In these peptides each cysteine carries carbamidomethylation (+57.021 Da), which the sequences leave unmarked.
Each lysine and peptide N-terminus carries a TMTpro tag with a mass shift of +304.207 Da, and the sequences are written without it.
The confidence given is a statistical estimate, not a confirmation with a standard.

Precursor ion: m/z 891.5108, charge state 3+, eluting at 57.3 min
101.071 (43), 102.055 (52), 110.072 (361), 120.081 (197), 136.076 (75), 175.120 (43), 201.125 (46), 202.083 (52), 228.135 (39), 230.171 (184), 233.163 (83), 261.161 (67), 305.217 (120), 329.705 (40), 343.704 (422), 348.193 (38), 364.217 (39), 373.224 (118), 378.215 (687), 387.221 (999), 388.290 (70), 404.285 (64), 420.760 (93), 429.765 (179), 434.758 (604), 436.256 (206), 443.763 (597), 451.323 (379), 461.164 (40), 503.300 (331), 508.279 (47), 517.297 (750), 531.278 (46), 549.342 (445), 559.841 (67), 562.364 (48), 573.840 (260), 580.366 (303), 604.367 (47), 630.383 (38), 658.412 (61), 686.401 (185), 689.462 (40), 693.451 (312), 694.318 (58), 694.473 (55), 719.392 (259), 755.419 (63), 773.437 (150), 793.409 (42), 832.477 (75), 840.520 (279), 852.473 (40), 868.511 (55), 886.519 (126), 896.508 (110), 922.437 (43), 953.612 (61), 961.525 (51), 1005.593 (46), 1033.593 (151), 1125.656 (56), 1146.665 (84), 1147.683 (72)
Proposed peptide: MIHSLFLINSSGDIFLEK
Assignment confidence: 0.99
Modified residues: only the fixed ones; Calculated mass: 2671.4904 Da; Share of listed intensity explained: 78%; Cleavages seen: 14 of 17; Organism: Mus musculus; Order taken from the database: N9-S11, G12-D13
Identified fragments: immonium E 102.055; immonium H 110.072; immonium F 120.081; int(SL) 201.125; int(NS) 202.083; int(IN) 228.135; int(LF) 261.161; tag ion 305.217; b(3)^2 343.704; int(SLF) 348.193; b(4)-H2O^2 378.215; b(4)^2 387.221; y(4)^2 420.760; b(5)-H2O^2 434.758; b(1) 436.256; b(5)^2 443.763; y(1) 451.323; b(6)^2 517.297; b(2) 549.342; b(7)^2 573.840; y(2) 580.366; b(8)^2 630.383; a(3) 658.412; b(3) 686.401; y(3) 693.451; b(4)-H2O 755.419; b(4) 773.437; y(4) 840.520; b(5)-H2O 868.511; b(5) 886.519; y(5) 953.612; a(6) 1005.593; b(6) 1033.593; y(7) 1125.656; b(7) 1146.665

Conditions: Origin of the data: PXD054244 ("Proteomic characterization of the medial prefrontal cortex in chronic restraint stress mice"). The sample originates from Mus musculus. Sample conditions: material: medial prefrontal cortex. The digesting enzyme was trypsin. Acquisition was done on Orbitrap Fusion Lumos.